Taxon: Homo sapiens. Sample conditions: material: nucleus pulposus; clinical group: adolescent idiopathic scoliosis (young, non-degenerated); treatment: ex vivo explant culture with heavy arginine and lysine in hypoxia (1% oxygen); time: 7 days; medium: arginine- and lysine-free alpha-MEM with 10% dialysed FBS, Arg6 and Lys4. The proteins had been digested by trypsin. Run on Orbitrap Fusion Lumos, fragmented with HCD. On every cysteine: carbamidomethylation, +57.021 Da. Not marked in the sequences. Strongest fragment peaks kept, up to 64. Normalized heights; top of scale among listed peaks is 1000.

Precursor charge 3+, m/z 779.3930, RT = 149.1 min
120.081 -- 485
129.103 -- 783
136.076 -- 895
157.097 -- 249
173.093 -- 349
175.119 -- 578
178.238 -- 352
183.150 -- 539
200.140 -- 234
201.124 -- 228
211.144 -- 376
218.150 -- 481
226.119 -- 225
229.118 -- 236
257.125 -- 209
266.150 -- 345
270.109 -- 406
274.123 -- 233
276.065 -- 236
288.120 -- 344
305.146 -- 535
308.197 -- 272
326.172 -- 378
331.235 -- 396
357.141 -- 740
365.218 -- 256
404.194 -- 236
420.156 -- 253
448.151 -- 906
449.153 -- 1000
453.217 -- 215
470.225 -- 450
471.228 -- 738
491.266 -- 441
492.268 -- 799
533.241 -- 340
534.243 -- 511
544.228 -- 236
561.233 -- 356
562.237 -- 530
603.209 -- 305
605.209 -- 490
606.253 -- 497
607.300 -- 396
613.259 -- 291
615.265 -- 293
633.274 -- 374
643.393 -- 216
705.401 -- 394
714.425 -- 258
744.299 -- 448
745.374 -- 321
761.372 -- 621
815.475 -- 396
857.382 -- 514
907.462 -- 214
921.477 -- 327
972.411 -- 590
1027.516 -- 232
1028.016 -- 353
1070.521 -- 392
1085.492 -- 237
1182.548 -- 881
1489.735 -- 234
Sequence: (carb)-LDGNYLKPPIPLDLMMCFR
Match confidence: 0.85
Mods: carbamylation on the N-terminus; Theoretical neutral mass: 2335.1527 Da; Share of listed intensity explained: 31%; Protein: Prolargin (PRELP, P51888); Protein positions: 357-375; Measured neutral mass: 2335.157 Da; Order not shown by the fragments: D2-Y5, L6-K7, P8-I10, M16-F18
Marked peaks:
ion	m/z
imm(F)	120.081
a1	129.103
imm(Y)	136.076
b1	157.097
y1	175.119
int. PPI	308.197
int. PLD	326.172
y8-H2O++	534.243
b5	606.253
y4	613.259
y5	744.299
y12++	745.374
y6	857.382
y7	972.411
y8	1085.492
y9	1182.548
y12	1489.735